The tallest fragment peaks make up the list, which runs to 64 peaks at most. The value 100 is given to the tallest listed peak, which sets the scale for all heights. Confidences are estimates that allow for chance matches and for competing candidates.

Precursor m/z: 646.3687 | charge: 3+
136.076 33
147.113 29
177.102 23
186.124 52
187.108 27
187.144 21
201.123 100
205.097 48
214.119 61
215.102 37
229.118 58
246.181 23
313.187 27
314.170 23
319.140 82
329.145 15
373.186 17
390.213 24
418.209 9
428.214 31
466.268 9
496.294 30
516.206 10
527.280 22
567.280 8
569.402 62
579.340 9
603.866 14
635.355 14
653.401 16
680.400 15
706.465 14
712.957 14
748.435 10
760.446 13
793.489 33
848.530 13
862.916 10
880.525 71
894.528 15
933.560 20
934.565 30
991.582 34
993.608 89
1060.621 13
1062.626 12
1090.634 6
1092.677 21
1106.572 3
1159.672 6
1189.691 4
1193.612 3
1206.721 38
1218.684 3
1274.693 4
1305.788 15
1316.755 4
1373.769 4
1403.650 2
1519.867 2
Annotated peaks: 147.11 y1, 246.18 y2, 569.40 y5, 706.47 y6, 793.49 y7, 880.53 y8, 993.61 y9, 1092.68 y10, 1206.72 y11, 603.87 y11^2+, 1305.79 y12, 653.40 y12^2+, 760.45 y14^2+, 205.10 b2, 319.14 b3, 418.21 b4, 1189.69 y11-NH3, 516.21 b5-NH3, 177.10 a2, 390.21 a4, 186.12 int. NV-CO, 187.11 int. VD-CO, 201.12 int. LS, 214.12 int. NV, 215.10 int. VD, 313.19 int. VVN, 314.17 int. VDV, 329.15 int. NVD, 428.21 int. NVDV
Sequence: FGNVDVVNVLSSHPLIVK [99%]
Molecular formula: C89H145N23O25 | Explained intensity: 69% | Bond coverage: 13 of 17 | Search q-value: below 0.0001 | Protein: Ankyrin repeat and LEM domain-containing protein 2 (Ankle2, Q6P1H6) | Protein's organism: Mus musculus | Observed mass: 1936.084 Da | Residues whose order the peaks leave open: F1-G2, D5-V6, P14-I16

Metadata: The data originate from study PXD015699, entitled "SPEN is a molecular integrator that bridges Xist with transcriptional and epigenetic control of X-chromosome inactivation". Derived from Mus musculus. Sample details: material: nuclear extract; extract: GFP-trap immunoprecipitate. The digesting enzyme was trypsin. Instrument: Q Exactive HF-X, HCD.